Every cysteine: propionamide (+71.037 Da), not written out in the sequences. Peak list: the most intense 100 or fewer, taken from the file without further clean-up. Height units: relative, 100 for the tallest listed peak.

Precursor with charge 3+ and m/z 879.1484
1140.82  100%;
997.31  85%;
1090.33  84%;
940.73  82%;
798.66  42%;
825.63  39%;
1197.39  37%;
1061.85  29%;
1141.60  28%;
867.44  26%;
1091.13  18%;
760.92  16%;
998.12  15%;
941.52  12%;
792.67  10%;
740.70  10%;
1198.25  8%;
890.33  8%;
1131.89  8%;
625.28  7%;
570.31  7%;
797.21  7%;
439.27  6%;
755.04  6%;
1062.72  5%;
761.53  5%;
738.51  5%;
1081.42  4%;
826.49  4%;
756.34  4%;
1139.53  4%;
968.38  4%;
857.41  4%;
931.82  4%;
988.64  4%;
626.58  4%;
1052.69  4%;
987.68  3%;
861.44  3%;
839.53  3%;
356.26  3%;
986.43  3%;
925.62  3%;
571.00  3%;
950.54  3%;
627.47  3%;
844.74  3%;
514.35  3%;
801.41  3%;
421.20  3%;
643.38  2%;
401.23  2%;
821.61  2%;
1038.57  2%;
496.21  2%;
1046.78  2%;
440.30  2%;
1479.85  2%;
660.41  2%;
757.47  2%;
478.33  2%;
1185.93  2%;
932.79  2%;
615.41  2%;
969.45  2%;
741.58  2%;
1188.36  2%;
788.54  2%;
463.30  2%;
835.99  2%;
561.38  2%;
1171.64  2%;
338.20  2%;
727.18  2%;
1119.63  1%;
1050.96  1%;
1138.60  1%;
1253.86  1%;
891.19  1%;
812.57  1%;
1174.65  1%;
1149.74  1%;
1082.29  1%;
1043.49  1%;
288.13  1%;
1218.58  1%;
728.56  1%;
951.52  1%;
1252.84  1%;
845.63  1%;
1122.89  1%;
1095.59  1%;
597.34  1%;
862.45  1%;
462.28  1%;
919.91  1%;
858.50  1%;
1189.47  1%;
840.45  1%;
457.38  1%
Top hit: EIITGELTEGLNLITLHQVVSGGNK - high
Chemical formula: C115H195N31O39 | Calculated monoisotopic mass: 2634.4228 Da | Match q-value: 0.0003 | Measured neutral mass: 2634.423 Da
Interpreted peaks: [(1140.82, "y22^2+"), (997.31, "y19^2+"), (1090.33, "y21^2+"), (940.73, "y18^2+"), (798.66, "y23^3+"), (825.63, "y16^2+"), (1197.39, "y23^2+"), (1061.85, "y20^2+"), (760.92, "y22^3+"), (740.70, "y14^2+"), (890.33, "y17^2+"), (625.28, "b6-H2O"), (570.31, "y11^2+"), (797.21, "y15^2+"), (439.27, "b4-H2O"), (756.34, "b7"), (1139.53, "y11"), (857.41, "b8"), (839.53, "b8-H2O"), (356.26, "b3"), (986.43, "b9"), (925.62, "y9"), (514.35, "b5"), (1038.57, "y10"), (496.21, "b5-H2O"), (440.30, "b4-H2O iso1"), (1479.85, "y14"), (660.41, "y7"), (757.47, "b7 iso1"), (858.50, "b8 iso1"), (840.45, "b8-H2O iso1")]

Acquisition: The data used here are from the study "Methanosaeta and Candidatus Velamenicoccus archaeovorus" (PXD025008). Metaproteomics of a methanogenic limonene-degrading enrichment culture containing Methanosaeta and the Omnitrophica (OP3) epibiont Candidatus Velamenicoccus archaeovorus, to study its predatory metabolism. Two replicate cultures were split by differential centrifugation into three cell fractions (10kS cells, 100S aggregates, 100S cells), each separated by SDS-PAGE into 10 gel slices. Experimental condition: run type: fraction series; organism: Methanosaeta and Candidatus Velamenicoccus archaeovorus (enrichment culture); material: cells; medium: methanogenic medium with limonene as carbon source; fraction: gel slice 02. The protein sample was treated with trypsin for digestion. Which instrument and fragmentation? LTQ Orbitrap Velos and CID. MS2 resolution: low (0.5 m/z tolerance).